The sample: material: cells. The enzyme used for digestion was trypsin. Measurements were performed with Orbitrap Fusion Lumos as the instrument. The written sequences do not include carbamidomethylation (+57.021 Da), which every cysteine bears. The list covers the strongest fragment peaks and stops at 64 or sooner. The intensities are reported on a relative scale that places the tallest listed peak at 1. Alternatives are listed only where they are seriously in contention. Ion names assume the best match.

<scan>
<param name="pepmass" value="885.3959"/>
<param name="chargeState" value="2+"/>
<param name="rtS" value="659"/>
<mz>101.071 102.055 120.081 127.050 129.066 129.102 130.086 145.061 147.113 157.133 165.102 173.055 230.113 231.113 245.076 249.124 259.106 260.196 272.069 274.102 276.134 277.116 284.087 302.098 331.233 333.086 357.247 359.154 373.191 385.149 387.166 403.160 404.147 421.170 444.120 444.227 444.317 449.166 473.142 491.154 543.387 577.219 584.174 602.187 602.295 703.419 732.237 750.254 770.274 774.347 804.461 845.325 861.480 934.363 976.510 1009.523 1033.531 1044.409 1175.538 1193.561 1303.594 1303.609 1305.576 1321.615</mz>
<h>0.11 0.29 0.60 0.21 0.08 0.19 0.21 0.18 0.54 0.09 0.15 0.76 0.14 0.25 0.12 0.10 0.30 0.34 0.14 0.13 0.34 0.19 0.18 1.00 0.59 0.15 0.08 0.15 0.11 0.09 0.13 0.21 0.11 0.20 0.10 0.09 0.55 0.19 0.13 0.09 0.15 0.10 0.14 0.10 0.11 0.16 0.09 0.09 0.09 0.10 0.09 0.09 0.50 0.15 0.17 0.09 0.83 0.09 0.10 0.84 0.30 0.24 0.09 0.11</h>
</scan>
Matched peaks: 302.098: b3, 1193.561: y11, 1033.531: y10, 173.055: b2, 120.081: Imm-F, 331.233: y3, 444.317: y4, 147.113: y1, 861.480: y8, 260.196: y2, 276.134: internal-FQ, 259.106: internal-EF-18, 102.055: Imm-E, 1303.609: y12-18, 130.086: y1-17, 421.170: a4, 277.116: internal-EF, 449.166: b4, 129.102: y1-18, 284.087: b3-18, 145.061: a2, 976.510: y9, 703.419: y6, 333.086: internal-CGD, 543.387: y5, 274.102: a3, 245.076: internal-DE, 101.071: Imm-Q, 1321.615: y12, 373.191: internal-CVL, 249.124: internal-EF-28, 577.219: b5, 444.227: internal-CVLA, 804.461: y7
Candidate: GDEFQCGDGTCVLAIK
Reliability: 0.99
PTMs: only the fixed ones | Elemental formula: C73H116N20O27S2 | Monoisotopic mass: 1768.7760 Da | Backbone bonds with an ion: 14 of 15 | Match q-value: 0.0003 | Observed mass: 1768.777 Da | Residues the ladder does not order: G1-D2